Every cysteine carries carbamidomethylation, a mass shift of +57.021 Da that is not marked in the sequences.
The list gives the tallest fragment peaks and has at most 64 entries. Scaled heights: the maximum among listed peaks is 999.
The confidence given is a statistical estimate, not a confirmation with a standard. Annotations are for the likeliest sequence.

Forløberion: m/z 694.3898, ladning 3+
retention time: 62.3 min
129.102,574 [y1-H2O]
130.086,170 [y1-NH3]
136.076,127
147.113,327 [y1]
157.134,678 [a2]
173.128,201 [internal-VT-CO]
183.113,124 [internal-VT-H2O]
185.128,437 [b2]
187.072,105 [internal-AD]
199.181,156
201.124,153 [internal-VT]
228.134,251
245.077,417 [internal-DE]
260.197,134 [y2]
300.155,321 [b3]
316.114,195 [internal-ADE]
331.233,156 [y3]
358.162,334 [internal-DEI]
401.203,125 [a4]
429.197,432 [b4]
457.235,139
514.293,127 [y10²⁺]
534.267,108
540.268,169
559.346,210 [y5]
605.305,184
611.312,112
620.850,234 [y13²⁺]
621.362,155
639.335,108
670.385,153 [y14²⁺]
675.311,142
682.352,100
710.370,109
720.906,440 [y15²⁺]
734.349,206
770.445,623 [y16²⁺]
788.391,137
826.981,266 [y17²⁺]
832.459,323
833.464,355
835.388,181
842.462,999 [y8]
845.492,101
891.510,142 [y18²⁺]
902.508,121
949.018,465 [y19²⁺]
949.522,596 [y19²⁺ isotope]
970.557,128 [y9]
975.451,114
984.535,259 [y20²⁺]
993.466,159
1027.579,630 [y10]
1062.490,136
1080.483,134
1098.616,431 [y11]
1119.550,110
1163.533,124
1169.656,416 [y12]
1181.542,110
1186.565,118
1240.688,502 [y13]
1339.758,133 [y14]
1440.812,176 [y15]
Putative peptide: LADEIVTVAAAGKPADLDALK [0.99]
Intensity explained: 73%
Cleavages seen: 17 of 20
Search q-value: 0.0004

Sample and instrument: The proteins underwent trypsin digestion. The spectra come from Q Exactive, and fragmentation was by HCD.